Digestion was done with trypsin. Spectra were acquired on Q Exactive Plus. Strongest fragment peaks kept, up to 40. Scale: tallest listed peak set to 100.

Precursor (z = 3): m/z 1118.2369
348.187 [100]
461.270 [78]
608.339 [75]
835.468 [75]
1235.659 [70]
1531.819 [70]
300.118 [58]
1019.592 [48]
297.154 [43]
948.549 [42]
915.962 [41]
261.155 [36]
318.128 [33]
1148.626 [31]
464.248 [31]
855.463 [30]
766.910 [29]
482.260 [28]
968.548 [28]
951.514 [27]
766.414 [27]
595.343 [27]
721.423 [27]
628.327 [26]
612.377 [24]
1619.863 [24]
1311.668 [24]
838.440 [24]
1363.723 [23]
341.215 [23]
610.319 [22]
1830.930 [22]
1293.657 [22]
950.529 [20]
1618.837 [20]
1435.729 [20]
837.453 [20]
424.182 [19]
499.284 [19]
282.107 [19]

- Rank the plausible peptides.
  QVLTGIQDLLDDPNPDSPAQSEAINLFLSNK
Estimated confidence: 99%

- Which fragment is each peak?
  261.155 (y2 +NK), 348.187 (y3 +S), 461.270 (y4 +L), 608.339 (y5 +F), 721.423 (y6 +L), 835.468 (y7 +N), 948.549 (y8 +I), 1019.592 (y9 +A), 1148.626 (y10 +E), 1235.659 (y11 +S), 1363.723 (y12 +Q), 1531.819 (y14 +PA), 766.414 (y14++), 1618.837 (y15 +S), 1830.930 (y17 +PD), 915.962 (y17++), 341.215 (b3 +QVL), 499.284 (b5 +TG), 612.377 (b6 +I), 855.463 (b8 +QD), 968.548 (b9 +L), 1311.668 (b12 +LDD), 482.260 (b5-NH3), 595.343 (b6-NH3), 837.453 (b8-H2O), 838.440 (b8-NH3), 950.529 (b9-H2O), 951.514 (b9-NH3), 1293.657 (b12-H2O), 282.107 (internal PDS-H2O), 297.154 (internal PAQ), 300.118 (internal PDS), 424.182 (internal DPNP), 766.910 (y14++ iso1)

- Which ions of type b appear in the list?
  b3, b5, b6, b8, b9 and b12.

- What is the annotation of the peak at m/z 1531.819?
  m/z 1531.819 is labelled y14, which refers to the last 14 residues (PAQSEAINLFLSNK), charge 1+.

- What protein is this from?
  SUMO-conjugating enzyme UBC9 (PHATRDRAFT_27762, B7G0L5), residues 112 to 142.